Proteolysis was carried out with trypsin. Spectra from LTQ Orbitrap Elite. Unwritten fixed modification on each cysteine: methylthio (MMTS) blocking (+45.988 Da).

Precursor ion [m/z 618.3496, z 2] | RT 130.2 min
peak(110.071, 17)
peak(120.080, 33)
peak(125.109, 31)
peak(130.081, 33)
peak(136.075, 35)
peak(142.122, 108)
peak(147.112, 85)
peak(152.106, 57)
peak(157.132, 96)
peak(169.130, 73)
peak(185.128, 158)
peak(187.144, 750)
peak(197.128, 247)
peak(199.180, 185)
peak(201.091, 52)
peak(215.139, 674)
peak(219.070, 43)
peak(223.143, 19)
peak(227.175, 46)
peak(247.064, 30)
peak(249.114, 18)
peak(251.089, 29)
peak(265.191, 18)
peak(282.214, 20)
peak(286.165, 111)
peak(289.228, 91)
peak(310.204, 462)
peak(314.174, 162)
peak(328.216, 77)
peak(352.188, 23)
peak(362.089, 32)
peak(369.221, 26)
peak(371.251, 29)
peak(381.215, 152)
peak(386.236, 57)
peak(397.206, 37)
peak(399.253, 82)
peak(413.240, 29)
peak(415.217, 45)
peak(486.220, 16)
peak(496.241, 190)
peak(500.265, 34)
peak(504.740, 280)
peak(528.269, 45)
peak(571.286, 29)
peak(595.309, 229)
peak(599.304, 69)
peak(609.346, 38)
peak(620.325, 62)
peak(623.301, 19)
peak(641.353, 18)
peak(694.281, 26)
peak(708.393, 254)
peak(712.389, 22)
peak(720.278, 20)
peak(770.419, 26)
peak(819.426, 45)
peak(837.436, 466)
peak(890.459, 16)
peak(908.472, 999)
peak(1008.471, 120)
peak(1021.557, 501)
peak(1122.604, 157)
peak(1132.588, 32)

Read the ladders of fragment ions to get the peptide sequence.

Given a precursor m/z of 618.3496 and a charge of 2+, the neutral mass equals 1234.685 Da.

y series, C-terminal residue first, counted from water plus a proton (19.018):
y1 147.112: +128.094 = K
y3 381.215: +234.103 = maybe A + Y, or F + S, or H + P; order not shown
y4 496.241: +115.026 = D
y5 595.309: +99.068 = V
y6 708.393: +113.084 = L/I
y7 837.436: +129.043 = E
y8 908.472: +71.036 = A
y9 1021.557: +113.085 = L/I
y10 1122.604: +101.047 = T
From the end of the y ladder to the whole peptide (MH+): 113.09 = L/I

Result: LTLAELVD(234.103 Da)K, incomplete where a mass is shown. L = Leu or Ile.

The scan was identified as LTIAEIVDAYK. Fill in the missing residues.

AY accounts for the 234.103 gap (calc. 234.100).
The peptide's calculated mass is 1234.681 Da.

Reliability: 99%
Interpreted peaks: 136.08 = imm. Y, 147.11 = y1, 157.13 = int. IA-CO, 185.13 = int. IA, 187.14 = a2, 197.13 = b2-H2O, 215.14 = b2, 314.17 = int. IAE, 381.22 = y3, 413.24 = int. AEIV, 415.22 = int. TIAE, 496.24 = y4, 595.31 = y5, 609.35 = precursor-H2O^2, 708.39 = y6, 819.43 = y7-H2O, 837.44 = y7, 890.46 = y8-H2O, 908.47 = y8, 1021.56 = y9, 1122.60 = y10